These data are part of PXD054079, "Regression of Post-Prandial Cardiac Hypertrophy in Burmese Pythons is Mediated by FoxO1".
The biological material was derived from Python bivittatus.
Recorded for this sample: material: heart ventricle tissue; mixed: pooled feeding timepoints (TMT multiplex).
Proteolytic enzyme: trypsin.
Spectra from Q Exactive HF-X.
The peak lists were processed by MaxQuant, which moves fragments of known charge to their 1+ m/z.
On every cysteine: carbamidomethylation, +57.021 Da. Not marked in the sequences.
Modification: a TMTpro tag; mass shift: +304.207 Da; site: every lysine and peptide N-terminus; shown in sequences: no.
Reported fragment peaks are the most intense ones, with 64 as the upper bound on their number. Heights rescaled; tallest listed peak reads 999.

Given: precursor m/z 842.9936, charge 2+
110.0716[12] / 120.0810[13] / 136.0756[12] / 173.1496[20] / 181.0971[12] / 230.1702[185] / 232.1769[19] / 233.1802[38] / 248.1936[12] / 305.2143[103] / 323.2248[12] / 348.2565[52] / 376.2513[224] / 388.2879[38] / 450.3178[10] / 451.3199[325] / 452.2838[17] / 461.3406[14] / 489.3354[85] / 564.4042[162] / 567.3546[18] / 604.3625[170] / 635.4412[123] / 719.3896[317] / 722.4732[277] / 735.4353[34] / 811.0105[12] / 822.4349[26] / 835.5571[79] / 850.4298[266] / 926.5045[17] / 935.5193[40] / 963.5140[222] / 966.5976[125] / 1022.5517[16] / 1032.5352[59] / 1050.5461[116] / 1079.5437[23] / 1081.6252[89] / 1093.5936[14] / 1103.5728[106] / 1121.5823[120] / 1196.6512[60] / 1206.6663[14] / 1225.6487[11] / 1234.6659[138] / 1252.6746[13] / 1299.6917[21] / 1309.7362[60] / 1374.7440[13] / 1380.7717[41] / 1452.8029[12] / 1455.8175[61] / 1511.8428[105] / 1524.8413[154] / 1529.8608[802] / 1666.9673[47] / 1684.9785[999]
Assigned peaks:
305.2143 → cleaved tag
348.2565 → a1
376.2513 → b1
451.3199 → y1
461.3406 → a2
489.3354 → b2
564.4042 → y2
604.3625 → b3
635.4412 → y3
719.3896 → b4
722.4732 → y4
822.4349 → a5
835.5571 → y5
850.4298 → b5
935.5193 → a6
963.5140 → b6
966.5976 → y6
1022.5517 → a7
1032.5352 → b7-H2O
1050.5461 → b7
1081.6252 → y7
1093.5936 → a8
1103.5728 → b8-H2O
1121.5823 → b8
1196.6512 → y8
1206.6663 → a9
1234.6659 → b9
1309.7362 → y9
1684.9785 → prec
Call: ALDDMISALK (99%)
Chemical formula: C62[13C]14H131N13[15N]4O22S
Intensity explained: 71%
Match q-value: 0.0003
From protein: T-complex protein 1 subunit gamma (CCT3, A0A9F2R7C2)
Protein positions: 129-138
Order not fixed by the main ion series: none